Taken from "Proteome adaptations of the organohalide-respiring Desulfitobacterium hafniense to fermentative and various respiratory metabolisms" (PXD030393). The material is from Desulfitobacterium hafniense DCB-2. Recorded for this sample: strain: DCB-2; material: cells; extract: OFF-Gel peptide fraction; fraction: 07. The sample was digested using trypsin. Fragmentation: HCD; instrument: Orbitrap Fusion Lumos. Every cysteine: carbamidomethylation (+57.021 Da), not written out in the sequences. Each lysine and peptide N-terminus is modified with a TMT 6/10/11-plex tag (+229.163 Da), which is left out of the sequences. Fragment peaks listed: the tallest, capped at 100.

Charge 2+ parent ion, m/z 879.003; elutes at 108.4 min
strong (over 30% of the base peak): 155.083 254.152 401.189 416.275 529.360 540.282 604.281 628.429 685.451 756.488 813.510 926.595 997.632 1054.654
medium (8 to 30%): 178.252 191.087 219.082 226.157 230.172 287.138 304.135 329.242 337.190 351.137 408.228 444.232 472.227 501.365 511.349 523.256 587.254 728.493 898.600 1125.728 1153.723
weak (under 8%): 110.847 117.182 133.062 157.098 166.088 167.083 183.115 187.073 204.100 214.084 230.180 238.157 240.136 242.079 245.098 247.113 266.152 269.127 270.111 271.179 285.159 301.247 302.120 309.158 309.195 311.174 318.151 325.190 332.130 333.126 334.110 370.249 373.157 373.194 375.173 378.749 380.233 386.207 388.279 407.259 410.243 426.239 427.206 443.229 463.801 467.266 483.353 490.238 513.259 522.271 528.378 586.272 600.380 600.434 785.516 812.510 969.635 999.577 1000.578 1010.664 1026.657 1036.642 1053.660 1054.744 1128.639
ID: VSIVGAGIAGVPGVM[Oxidation]AN, 0.99
PTMs: oxidation on M15; Formula: C74[13C]4H134N19[15N]O23S; Theoretical neutral mass: 1755.9756 Da; Intensity explained: 84%; Backbone bonds with an ion: 14 of 16; Protein's organism: Desulfitobacterium hafniense; Termini: one end was not made by the enzyme; Stretches of unproven order: P12-V14
Peak labels: y1 +N at 133.062; y2 +A at 204.100; y3 +M[Oxidation] at 351.137; y6 +PGV at 604.281; b1 +V at 329.242; b2 +S at 416.275; b3 +I at 529.360; b4 +V at 628.429; b5 +G at 685.451; b6 +A at 756.488; b7 +G at 813.510; b8 +I at 926.595; b9 +A at 997.632; b10 +G at 1054.654; b11 +V at 1153.723; y2-NH3 at 187.073; y3-CH4SO at 287.138; y3-H2O at 333.126; y3-NH3 at 334.110; y4-CH4SO at 386.207; y5-CH4SO at 443.229; y6-CH4SO at 540.282; y6-NH3 at 587.254; b3-H2O at 511.349; b10-H2O at 1036.642; a1 at 301.247; a2 at 388.279; a3 at 501.365; a4 at 600.434; a6 at 728.493; a7 at 785.516; a8 at 898.600; a9 at 969.635; a10 at 1026.657; a11 at 1125.728; int. PG at 155.083; int. VG at 157.098; int. M[Oxidation]A-CO at 191.087; int. M[Oxidation]A at 219.082; int. VM[Oxidation] at 247.113; int. GVP at 254.152; int. VGAG at 285.159; int. GVM[Oxidation] at 304.135; int. GVPG at 311.174; int. VM[Oxidation]A at 318.151; int. AGVP at 325.190; int. GVM[Oxidation]A at 375.173; int. PGVM[Oxidation] at 401.189; int. PGVM[Oxidation]A at 472.227; intact tag at 230.172